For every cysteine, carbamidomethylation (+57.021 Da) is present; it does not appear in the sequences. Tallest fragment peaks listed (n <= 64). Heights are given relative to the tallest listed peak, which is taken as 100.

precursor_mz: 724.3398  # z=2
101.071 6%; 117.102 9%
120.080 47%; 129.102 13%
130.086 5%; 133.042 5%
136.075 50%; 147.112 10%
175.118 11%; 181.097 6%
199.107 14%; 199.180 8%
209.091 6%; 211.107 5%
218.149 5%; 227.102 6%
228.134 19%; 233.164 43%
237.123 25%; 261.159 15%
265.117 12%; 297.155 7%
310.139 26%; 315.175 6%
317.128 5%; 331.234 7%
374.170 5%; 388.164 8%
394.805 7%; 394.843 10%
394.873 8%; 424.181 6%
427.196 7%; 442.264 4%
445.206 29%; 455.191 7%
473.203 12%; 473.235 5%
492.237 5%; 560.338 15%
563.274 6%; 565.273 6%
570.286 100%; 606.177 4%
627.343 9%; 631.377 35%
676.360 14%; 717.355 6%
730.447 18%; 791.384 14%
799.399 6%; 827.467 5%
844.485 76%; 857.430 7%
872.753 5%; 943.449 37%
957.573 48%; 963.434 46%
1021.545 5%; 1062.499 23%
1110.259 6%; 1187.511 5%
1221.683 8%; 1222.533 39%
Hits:
#1 LFEDPEFPPNDK [very strong, 99%]
Modified residues: none
Molecular formula: C67H94N14O22
Precursor mass error: -1.1 ppm
Intensity explained: 29%
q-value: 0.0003
Neutral mass: 1446.665 Da
Ion assignments: imm. F = 120.080 | y1-H2O = 129.102 | y1-NH3 = 130.086 | y1 = 147.112 | a2 = 233.164 | b2 = 261.159 | PEF internal = 374.170 | PPND internal = 424.181 | y4 = 473.235 | y5 = 570.286 | y6 = 717.355 | y8 = 943.449 | y10 = 1187.511
Probable second peptide in the scan: VQCVGDDIAWMR, 2+, precursor 725.33. Ions: y1 = 175.118 | b2 = 228.134 | b3 = 388.164 | y3 = 492.237 | y4 = 563.274 | y5 = 676.360 | y6 = 791.384 | y8 = 963.434 | y9 = 1062.499 | y10 = 1222.533

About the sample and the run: Sample: Schistosoma mansoni. Dissected worm fragments were sonicated, denatured with RapiGest, reduced, alkylated and trypsin-digested; 700 ng of peptides per run were separated over a 90 min gradient on a Q Exactive HF in positive mode with Top16 DDA. Sample conditions: material: esophageal fragment of adult worm; time: adult, 45 days after mouse infection. The protein sample was treated with trypsin for digestion. Source instrument: Q Exactive HF.